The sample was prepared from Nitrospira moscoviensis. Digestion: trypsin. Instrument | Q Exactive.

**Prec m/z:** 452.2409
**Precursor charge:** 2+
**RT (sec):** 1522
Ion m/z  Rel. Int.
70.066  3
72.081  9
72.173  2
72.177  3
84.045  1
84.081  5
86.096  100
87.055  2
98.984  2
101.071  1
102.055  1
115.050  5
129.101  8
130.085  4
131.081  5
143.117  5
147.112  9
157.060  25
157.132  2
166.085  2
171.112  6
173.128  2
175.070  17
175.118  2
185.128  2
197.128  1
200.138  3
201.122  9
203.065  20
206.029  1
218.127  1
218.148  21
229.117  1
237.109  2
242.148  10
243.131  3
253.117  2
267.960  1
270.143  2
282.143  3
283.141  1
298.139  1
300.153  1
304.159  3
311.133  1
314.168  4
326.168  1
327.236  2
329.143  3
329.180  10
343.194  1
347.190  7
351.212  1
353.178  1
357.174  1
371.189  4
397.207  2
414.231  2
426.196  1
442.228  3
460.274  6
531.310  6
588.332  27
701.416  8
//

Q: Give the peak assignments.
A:
147.112	y(1) +K
218.148	y(2) +A
347.190	y(3) +E
460.274	y(4) +I
531.310	y(5) +A
588.332	y(6) +G
701.416	y(7) +L
351.212	y(7)++
203.065	b(2) +SD
129.101	y(1)-H2O
130.085	y(1)-NH3
200.138	y(2)-H2O
201.122	y(2)-NH3
329.180	y(3)-H2O
298.139	b(3)-H2O
426.196	b(5)-H2O
175.070	a(2)
143.117	int(LG-CO)
157.132	int(AI-CO)
171.112	int(LG)
185.128	int(AI)
229.117	int(DL)
242.148	int(LGA)
243.131	int(IE)
314.168	int(AIE)
357.174	int(DLGA)
371.189	int(GAIE)
84.045	immonium E-H2O
84.081	immonium K-NH3
86.096	immonium L/I
102.055	immonium E

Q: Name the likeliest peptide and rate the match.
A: SDLGAIEAK
Assignment confidence: confident, 99%

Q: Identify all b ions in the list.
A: b2.

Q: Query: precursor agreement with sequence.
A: Referenced to the computed m/z of 452.2427, the error is -4.1 ppm.

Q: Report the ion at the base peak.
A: m/z 86.096 = immonium L/I; the immonium ion of leucine or isoleucine.

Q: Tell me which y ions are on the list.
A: y1, y2, y3, y4, y5, y6 and y7.